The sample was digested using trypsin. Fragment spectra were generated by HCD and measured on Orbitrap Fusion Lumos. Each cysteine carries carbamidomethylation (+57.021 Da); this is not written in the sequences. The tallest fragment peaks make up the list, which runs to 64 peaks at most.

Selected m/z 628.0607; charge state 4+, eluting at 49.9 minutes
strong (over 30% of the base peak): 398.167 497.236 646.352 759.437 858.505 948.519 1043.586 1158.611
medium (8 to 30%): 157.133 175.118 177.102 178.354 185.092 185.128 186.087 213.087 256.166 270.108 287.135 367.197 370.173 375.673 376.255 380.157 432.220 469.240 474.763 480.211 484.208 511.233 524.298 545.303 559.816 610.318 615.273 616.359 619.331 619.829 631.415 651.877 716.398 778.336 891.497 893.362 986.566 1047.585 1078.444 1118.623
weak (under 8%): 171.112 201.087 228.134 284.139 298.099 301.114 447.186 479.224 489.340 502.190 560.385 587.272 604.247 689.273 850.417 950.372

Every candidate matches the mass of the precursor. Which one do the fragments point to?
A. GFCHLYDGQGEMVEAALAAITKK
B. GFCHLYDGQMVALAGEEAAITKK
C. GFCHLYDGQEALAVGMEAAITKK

It is C, GFCHLYDGQEALAVGMEAAITKK.

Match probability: 99%
Assigned peaks:
177.102,a2
228.134,AVG internal
256.166,ALA internal
301.114,DGQ internal
376.255,y3
447.186,b7 2+
474.763,y9 2+
489.340,y4
502.190,b4
524.298,y10 2+
559.816,y11 2+
604.247,b10 2+
615.273,b5
616.359,y12 2+
631.415,y6
651.877,y13 2+
716.398,y14 2+
778.336,b6
891.497,y8
893.362,b7
948.519,y9
1047.585,y10
1078.444,b9
1118.623,y11